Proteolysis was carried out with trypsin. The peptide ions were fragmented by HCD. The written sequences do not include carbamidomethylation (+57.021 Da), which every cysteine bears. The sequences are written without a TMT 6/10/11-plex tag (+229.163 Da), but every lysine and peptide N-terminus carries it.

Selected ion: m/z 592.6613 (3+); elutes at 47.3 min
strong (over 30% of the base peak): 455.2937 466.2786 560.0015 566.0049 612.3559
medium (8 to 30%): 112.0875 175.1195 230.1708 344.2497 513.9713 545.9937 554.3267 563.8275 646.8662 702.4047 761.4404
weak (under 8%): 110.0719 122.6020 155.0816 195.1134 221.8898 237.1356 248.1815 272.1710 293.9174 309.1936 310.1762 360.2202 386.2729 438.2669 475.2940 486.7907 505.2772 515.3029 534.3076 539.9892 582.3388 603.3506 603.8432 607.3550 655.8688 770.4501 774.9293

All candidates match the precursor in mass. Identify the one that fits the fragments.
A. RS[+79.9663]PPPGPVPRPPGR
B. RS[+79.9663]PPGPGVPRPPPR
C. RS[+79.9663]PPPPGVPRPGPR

B, RS[+79.9663]PPGPGVPRPPPR. Matched b and y fragment ions: 7 for A, 10 for B and 7 for C.

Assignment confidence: 0.99
Identified fragments: 112.0875: R-NH3 immonium | 155.0816: internal PG | 175.1195: y1 | 195.1134: internal PP | 230.1708: whole tag | 272.1710: y2 | 360.2202: y6^2+ | 386.2729: b1 | 438.2669: y8^2+ | 455.2937: b2-H3PO4 | 466.2786: y4 | 486.7907: y9^2+ | 505.2772: internal PPGPGV | 515.3029: y10^2+ | 560.0015: precursor-H3PO4^3+ | 563.8275: y11^2+ | 603.8432: y12-NH3^2+ | 612.3559: y12^2+ | 646.8662: y13-H3PO4^2+ | 702.4047: y6-NH3